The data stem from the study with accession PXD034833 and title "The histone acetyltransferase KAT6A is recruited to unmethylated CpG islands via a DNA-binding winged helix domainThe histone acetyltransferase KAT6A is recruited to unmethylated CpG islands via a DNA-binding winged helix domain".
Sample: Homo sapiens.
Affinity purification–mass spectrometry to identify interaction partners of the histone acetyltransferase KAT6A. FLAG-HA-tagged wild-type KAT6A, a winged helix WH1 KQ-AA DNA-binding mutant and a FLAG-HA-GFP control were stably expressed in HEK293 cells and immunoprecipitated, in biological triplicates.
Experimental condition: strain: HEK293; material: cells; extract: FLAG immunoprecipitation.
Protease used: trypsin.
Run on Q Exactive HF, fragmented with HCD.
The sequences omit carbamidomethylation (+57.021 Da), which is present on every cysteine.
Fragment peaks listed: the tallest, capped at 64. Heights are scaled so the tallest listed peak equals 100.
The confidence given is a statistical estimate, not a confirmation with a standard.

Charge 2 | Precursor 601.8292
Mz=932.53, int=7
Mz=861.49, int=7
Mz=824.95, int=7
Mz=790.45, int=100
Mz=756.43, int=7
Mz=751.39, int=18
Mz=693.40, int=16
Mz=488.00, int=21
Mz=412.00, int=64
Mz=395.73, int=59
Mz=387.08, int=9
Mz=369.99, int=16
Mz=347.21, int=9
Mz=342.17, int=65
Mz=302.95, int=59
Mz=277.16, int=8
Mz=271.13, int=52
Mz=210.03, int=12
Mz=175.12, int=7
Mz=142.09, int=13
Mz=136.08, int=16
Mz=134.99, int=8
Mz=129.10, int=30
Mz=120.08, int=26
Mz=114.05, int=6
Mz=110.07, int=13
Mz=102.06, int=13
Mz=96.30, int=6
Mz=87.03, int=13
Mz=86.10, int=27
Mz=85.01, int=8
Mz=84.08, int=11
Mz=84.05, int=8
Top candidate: (ac)-VEAAPPGPGPLR [very high]
Elemental formula: C54H87N15O16
Calculated mass: 1201.6455 Da
Matched intensity: 52%
Protein match: Calmodulin-regulated spectrin-associated protein 3 (CAMSAP3, Q9P1Y5)
Protein's organism: Homo sapiens
Measured neutral mass: 1201.644 Da
Order not fixed by the main ion series: P6-L11
Assigned peaks: 175.12 is y1 +R, 693.40 is y7, 347.21 is y7++, 790.45 is y8 +P, 395.73 is y8++, 861.49 is y9 +A, 932.53 is y10 +A, 142.09 is b1 +(ac)-V, 271.13 is b2 +E, 342.17 is b3 +A, 84.05 is immonium E-H2O, 86.10 is immonium L/I, 102.06 is immonium E